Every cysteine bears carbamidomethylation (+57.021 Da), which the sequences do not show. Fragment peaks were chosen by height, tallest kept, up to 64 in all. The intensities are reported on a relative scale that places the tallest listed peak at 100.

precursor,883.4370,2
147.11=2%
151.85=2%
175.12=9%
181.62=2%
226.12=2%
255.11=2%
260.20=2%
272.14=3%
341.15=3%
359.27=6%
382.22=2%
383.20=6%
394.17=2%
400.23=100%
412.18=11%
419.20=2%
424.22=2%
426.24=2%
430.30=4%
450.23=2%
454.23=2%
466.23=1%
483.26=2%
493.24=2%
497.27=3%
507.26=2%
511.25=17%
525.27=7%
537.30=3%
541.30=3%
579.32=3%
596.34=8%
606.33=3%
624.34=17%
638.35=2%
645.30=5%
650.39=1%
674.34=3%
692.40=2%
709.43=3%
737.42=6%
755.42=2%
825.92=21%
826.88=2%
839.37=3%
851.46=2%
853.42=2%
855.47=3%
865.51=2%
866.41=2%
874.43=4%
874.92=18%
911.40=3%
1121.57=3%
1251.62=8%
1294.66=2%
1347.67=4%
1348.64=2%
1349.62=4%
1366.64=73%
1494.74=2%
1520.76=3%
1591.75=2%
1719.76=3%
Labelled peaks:
y3: 400.23
b11: 1366.64
y13^2+: 825.92
precursor-NH3^2+: 874.92
y1: 175.12
b10: 1251.62
y3-NH3: 383.20
b5: 645.30
b11-NH3: 1349.62
y11: 1347.67
precursor-H2O^2+: 874.43
y9: 1121.57
int. DPQ: 341.15
y11^2+: 674.34
b7: 911.40
y7: 855.47
b2: 272.14
b2-NH3: 255.11
int. PQ: 226.12
y3-H2O: 382.22
y12: 1494.74
b13: 1591.75
b3: 419.20
int. IDPQ: 454.23
b11-H2O: 1348.64
Peptide call: DRFPEHELNIDPQR
How sure: near certain
Mods: none | Theoretical neutral mass: 1764.8543 Da | Bonds covered: 8 of 13 | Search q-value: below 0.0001 | Observed mass: 1764.859 Da | Stretches of unproven order: P4-E5, H6-E7, L8-I10, P12-Q13

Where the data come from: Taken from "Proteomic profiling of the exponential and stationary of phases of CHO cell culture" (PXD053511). Organism of origin: Cricetulus griseus. Sample details: strain: CHO-K1GS (non-antibody producing); material: cell pellet; medium: CD FortiCHO with 4 mM L-glutamine; treatment: cycloheximide before harvest; dose: 100 µg/ml for 5 min; time: 96 h (exponential phase). Digest: trypsin. Note that the data were acquired on Orbitrap Eclipse with HCD fragmentation.